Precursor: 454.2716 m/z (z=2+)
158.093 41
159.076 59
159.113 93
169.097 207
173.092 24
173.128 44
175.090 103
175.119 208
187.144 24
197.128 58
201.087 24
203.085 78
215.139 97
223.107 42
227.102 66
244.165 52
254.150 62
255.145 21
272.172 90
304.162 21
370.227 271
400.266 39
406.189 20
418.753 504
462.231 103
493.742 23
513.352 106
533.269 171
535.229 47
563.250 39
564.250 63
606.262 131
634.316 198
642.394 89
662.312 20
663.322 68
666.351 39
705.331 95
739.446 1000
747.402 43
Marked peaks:
y1 175.119
y2 272.172
y3 400.266
y4 513.352
y5 642.394
y6 739.446
y6^2+ 370.227
y7^2+ 418.753
b2 169.097
y1-NH3 158.093
y2-NH3 255.145
internal PE 227.102
Best hit: APPELKPR (99%)
Mods: none; Chemical formula: C41H70N12O11; Calculated mass: 906.5287 Da; Error: -0.1 ppm; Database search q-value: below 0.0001; Protein: Iron-sulfur cluster carrier protein (SPO1803, Q5LSG5); Position in protein: 84-91

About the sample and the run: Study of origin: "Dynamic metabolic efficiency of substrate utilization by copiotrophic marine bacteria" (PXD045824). Species in the dataset: Alteromonas macleodii and Ruegeria pomeroyi DSS-3. The sample: strain: DSS-3; material: cells; medium: acetate. Peptides were generated by digestion with trypsin. Run on Orbitrap Fusion.